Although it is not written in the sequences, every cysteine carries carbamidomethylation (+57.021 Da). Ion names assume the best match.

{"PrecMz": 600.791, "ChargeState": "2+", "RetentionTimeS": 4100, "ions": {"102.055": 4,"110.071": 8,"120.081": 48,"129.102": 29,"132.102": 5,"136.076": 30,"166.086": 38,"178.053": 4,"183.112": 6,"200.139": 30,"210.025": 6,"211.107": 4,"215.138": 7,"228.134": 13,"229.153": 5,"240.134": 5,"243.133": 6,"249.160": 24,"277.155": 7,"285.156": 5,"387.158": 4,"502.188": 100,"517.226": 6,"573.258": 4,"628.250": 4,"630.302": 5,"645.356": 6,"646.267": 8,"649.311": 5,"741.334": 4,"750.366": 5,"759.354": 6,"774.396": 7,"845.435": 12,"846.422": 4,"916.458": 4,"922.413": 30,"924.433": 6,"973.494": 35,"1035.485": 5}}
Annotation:
166.09,y1 +F
924.43,y8
277.16,b2 +YI
649.31,b5 +EKD
750.37,b6 +T
922.41,b8 +GD
1035.49,b9 +I
249.16,a2
102.06,imm. E
120.08,imm. F
136.08,imm. Y
Candidate: YIEKDTGDIF
Confidence: 0.98
Modifications: none
Elemental formula: C55H81N11O19
Monoisotopic mass: 1199.5710 Da
Intensity explained: 37%
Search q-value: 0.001
Taxon: Homo sapiens
Likely also present: NLGAAEEVERL [z=2] - y1 132.10, b2 228.13, b3 285.16, y5 645.36, y6 774.40, y7 845.44, y9 973.49

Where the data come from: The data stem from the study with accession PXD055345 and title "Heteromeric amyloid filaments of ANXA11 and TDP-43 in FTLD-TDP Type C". Source organism: Homo sapiens. Sample conditions: material: prefrontal cortex, sarkosyl-insoluble filament extract; clinical group: FTLD-TDP type C; extract: sarkosyl-insoluble, chymotrypsin digest; fraction: 1. Proteolysis was carried out with chymotrypsin. Instrument and fragmentation method: Q Exactive Plus, HCD.